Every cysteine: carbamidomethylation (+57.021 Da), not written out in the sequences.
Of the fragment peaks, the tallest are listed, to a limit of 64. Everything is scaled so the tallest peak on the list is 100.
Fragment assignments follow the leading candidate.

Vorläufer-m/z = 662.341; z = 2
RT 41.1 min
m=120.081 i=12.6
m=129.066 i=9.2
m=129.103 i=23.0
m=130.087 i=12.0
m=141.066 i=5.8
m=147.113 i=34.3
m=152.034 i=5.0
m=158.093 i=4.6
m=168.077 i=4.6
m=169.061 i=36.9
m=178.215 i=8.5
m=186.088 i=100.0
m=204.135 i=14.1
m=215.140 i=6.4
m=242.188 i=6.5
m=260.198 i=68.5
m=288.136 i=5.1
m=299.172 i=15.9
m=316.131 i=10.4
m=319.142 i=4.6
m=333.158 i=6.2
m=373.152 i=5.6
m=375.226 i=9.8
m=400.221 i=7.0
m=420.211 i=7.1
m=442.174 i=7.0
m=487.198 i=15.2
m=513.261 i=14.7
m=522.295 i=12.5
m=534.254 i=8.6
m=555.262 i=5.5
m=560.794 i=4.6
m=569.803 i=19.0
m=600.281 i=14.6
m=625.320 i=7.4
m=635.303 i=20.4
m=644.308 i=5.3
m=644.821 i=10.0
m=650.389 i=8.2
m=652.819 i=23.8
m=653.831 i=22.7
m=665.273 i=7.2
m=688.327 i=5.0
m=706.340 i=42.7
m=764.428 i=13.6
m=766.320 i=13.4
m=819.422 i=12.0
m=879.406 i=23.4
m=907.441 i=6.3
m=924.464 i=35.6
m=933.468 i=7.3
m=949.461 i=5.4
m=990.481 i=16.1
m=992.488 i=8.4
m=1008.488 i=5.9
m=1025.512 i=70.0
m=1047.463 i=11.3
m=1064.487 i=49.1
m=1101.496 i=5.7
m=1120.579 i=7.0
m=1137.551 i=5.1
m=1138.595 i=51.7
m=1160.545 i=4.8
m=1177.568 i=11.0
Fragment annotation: 147.113 y1, 260.198 y2, 375.226 y3, 522.295 y4, 650.389 y5, 764.428 y6, 924.464 y7, 1025.512 y8, 513.261 y8++, 1138.595 y9, 569.803 y9++, 186.088 b2, 299.172 b3, 400.221 b4, 949.461 b8, 1064.487 b9, 1177.568 b10, 129.103 y1-H2O, 130.087 y1-NH3, 242.188 y2-H2O, 907.441 y7-NH3, 1008.488 y8-NH3, 1120.579 y9-H2O, 560.794 y9-H2O++, 625.320 y10-NH3++, 168.077 b2-H2O, 169.061 b2-NH3, 1047.463 b9-NH3, 1160.545 b10-NH3, 158.093 a2, 653.831 parent-NH3++, 215.140 internal-LT, 120.081 immonium F
Best hit: GQLTCNKFDLK
Conf.: 0.99
Mods: only the fixed ones
Elemental formula: C57H94N16O18S
Theoretical neutral mass: 1322.6653 Da
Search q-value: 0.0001
Measured neutral mass: 1322.667 Da
Residues the ladder does not order: G1-Q2
Another precursor seems to contribute: QGFGNIATNTDGK/2 at m/z 661.82, with 204.135 y2, 333.158 b3, 420.211 y4, 534.254 y5, 635.303 y6, 706.340 y7, 819.422 y8, 933.468 y9, 1137.551 y11

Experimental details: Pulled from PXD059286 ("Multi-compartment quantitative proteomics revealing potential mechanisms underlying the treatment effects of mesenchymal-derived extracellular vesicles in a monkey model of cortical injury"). In terms of species, the sample is from Macaca mulatta. High Select depletion of abundant plasma proteins, detergent-cocktail extraction, precipitation and on-pellet trypsin digestion (SEPOD); nano-LC on 65 cm CSH C18 column, 180 min gradient, Orbitrap Fusion Lumos DDA, 240k MS1, HCD MS2 in Orbitrap. Conditions of this sample: material: depleted plasma; health: cortical injury of primary motor cortex; time: 14 days after injury (before second infusion). The protein sample was treated with trypsin for digestion. Fragmentation by HCD; spectra measured on Orbitrap Fusion Lumos.